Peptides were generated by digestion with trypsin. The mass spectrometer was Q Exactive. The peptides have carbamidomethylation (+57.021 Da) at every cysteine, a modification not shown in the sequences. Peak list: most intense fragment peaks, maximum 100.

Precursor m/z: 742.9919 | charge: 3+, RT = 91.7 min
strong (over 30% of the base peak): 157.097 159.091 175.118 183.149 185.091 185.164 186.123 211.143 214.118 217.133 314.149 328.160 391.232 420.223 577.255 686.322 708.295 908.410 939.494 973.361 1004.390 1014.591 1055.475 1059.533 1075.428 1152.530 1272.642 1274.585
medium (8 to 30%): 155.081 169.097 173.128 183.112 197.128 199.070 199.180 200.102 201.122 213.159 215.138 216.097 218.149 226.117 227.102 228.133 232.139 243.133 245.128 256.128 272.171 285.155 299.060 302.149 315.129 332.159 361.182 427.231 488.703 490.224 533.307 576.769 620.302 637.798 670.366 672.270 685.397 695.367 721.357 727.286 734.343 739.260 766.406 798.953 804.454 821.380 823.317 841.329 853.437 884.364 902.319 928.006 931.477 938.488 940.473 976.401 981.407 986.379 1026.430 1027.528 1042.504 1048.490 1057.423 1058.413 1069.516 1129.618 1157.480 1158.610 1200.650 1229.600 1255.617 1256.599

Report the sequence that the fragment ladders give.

From precursor m/z 742.9919 and charge 3+, the neutral mass comes to 2225.954 Da.

Beginning at water plus a proton (19.018), read the y ions from the C-terminus:
y1 175.118: +156.100 = R
y2 232.139: +57.021 = G
y3 361.182: +129.043 = E
y4 490.224: +129.042 = E
y5 577.255: +87.031 = S
y6 708.295: +131.040 = M
y7 821.380: +113.085 = L/I
y8 908.410: +87.030 = S
y9 1055.475: +147.065 = F
y10 1152.530: +97.055 = P
Taking the last y ion from MH+ leaves 1074.43 = an unassigned stretch

b ladder, starting at 1.007 for a proton, read from the N-terminus:
b? 727.286: +726.279 = an unassigned stretch
b? 841.329: +114.043 = N
b? 1004.390: +163.061 = Y
b? 1075.428: +71.038 = A

Result: {726.279}NYAPFSLMSEEGR, incomplete where a mass is shown. Leu and Ile weigh the same, so both are written L.

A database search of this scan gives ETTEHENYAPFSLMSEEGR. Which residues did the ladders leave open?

726.279: ETTEHE, 726.282 by calculation
Total: 2225.954 Da calculated, 2225.954 Da from the precursor.

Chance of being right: 99%
Fragment ions:
708.295 y6
1075.428 b9
577.255 y5
1152.530 y10
908.410 y8
1004.390 b8
1055.475 y9
175.118 y1
841.329 b7
332.159 int. YAP
821.380 y7
823.317 b7-18
232.139 y2
361.182 y3
986.379 b8-18
576.769 y10(2+)
1057.423 b9-18
976.401 a8
727.286 b6
490.224 y4
Probable second peptide in the scan: NVNVQNFHISWK (2+), giving b2 214.118, b3 328.160, y3 420.223, b4 427.231, y4 533.307, y5 670.366, y7 931.477, y8 1059.533, y10 1272.642